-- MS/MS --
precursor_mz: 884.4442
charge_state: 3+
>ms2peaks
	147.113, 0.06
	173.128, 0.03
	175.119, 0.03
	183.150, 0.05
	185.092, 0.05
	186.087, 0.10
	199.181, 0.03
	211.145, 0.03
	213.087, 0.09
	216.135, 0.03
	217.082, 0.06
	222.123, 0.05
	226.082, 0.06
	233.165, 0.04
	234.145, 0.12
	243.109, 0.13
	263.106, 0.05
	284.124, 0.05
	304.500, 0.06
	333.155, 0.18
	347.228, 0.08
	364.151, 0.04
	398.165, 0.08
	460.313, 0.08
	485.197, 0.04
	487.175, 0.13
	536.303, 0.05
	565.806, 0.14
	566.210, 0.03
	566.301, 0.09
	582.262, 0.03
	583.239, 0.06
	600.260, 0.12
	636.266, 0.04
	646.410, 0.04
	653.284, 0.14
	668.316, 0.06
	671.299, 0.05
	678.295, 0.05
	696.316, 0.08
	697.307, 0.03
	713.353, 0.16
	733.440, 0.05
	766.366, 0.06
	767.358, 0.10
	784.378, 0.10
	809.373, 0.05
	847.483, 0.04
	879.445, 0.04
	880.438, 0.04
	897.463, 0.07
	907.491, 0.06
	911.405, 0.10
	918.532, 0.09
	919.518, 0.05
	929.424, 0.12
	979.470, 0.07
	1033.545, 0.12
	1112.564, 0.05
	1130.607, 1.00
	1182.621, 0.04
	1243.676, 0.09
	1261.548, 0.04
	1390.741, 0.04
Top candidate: NQEDLLSEFGQFLPDANSSVLLSK (99%)
Monoisotopic mass: 2650.3126 Da
Precursor error: -0.7 ppm
Share of listed intensity explained: 71%
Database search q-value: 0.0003
From protein: Paired amphipathic helix protein Sin3a (SIN3A, Q96ST3)
Residues: 368-391
Taxon: Homo sapiens
Order taken from the database: N1-Q2, E3-D4, S7-E8, F9-Q11, S19-V20
Ions assigned: 147.11 y1, 183.15 int. LP-28, 185.09 int. PD-28, 186.09 int. GQ, 211.15 int. LP, 213.09 int. PD, 216.14 y2-18, 217.08 int. SE, 226.08 b2-17, 234.15 y2, 243.11 b2, 284.12 int. PDA, 333.16 int. FGQ, 347.23 y3, 364.15 int. SEF, 398.17 int. PDAN, 460.31 y4, 485.20 int. PDANS, 487.18 b4, 565.81 y11^2, 582.26 b5-18, 583.24 b5-17, 600.26 b5, 646.41 y6, 696.32 b6-17, 713.35 b6, 733.44 y7, 847.48 y8, 911.41 b8-18, 918.53 y9, 929.42 b8, 1033.55 y10, 1130.61 y11, 1243.68 y12, 1261.55 b11, 1390.74 y13

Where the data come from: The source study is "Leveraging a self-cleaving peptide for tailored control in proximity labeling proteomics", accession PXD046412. The sample was taken from Homo sapiens. The sample: material: cells; extract: streptavidin pull-down of biotinylated proteins. The peptides result from digestion with trypsin. Acquisition instrument: Q Exactive HF. Where isotope peaks gave a fragment's charge, it was converted to its singly charged m/z.